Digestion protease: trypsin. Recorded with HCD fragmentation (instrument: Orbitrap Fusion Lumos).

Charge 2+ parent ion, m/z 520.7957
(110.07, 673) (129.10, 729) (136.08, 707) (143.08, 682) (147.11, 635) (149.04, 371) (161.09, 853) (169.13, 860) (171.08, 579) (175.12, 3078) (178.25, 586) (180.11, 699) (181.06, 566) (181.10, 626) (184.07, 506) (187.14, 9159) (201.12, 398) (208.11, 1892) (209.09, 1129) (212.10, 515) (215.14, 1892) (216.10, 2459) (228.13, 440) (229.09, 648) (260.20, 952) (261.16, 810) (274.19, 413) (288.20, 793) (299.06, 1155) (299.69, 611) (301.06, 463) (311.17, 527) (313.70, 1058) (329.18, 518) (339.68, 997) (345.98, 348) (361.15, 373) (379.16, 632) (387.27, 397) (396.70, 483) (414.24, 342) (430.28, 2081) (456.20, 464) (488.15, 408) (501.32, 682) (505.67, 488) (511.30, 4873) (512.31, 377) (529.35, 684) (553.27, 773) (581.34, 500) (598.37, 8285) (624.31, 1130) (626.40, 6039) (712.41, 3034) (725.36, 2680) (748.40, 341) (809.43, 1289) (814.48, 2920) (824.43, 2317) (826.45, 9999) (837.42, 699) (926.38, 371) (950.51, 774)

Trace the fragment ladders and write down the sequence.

Taking the precursor at m/z 520.7957 with its charge of 2+, we get a neutral mass of 1039.577 Da.

y series from the C-terminal end, starting value H2O + H+ (19.018):
y1 175.12: +156.10 = R
y2 288.20: +113.08 = L/I
y3 387.27: +99.07 = V
y4 501.32: +114.05 = N
y5 598.37: +97.05 = P
y6 712.41: +114.04 = N
y7 826.45: +114.04 = N
Difference between MH+ and the last y ion: 214.13 = maybe L/I + T; order not shown

The b series is read from the N-terminus and starts from a proton (1.007):
b2 215.14: +214.13 = maybe L/I + T; order not shown
b3 329.18: +114.04 = N

Reading, N- to C-terminus: <gap 214.13>NNPNVLR (unresolved stretches are given as masses). I and L are not distinguished.

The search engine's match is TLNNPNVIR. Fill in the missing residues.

214.13: TL, 214.132 by calculation
Peptide mass: 1039.577 Da (calculated).

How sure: 99%
Peaks accounted for: 175.12 -> y1 | 187.14 -> a2 | 212.10 -> int NP | 215.14 -> b2 | 228.13 -> int LN | 229.09 -> int NN | 288.20 -> y2 | 299.69 -> y5++ | 311.17 -> b3-H2O | 329.18 -> b3 | 387.27 -> y3 | 501.32 -> y4 | 581.34 -> y5-NH3 | 598.37 -> y5 | 712.41 -> y6 | 809.43 -> y7-NH3 | 826.45 -> y7